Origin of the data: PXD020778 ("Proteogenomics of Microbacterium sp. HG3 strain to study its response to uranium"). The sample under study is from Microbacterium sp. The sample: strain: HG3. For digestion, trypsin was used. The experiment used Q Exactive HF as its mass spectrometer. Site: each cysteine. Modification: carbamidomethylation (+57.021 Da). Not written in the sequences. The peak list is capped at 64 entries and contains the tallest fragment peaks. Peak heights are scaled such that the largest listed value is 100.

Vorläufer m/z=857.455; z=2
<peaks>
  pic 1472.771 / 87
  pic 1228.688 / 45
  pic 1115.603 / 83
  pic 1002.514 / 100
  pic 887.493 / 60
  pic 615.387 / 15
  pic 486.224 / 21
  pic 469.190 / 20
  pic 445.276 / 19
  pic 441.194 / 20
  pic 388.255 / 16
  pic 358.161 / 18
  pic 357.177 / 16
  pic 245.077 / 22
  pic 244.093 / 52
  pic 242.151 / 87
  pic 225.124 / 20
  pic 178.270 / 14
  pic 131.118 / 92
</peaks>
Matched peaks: 388.26 y4, 445.28 y5 +G, 615.39 y7 +GL, 887.49 y10 +ASN, 1002.51 y11 +D, 1115.60 y12 +L, 1228.69 y13 +I, 1472.77 y15 +N(+0.98)E, 242.15 b2 +LQ, 357.18 b3 +N(+0.98), 486.22 b4 +E, 225.12 b2-NH3, 469.19 b4-NH3, 244.09 internal QN(+0.98), 245.08 internal N(+0.98)E, 358.16 internal N(+0.98)EI
Assignment: LQN(+0.98)EILDASNGLGAAVK, probability 0.99
Mods: deamidation on N3; Elemental formula: C73H124N20O27; Calculated monoisotopic mass: 1712.8945 Da; Intensity explained: 84%; Precursor neutral mass: 1712.895 Da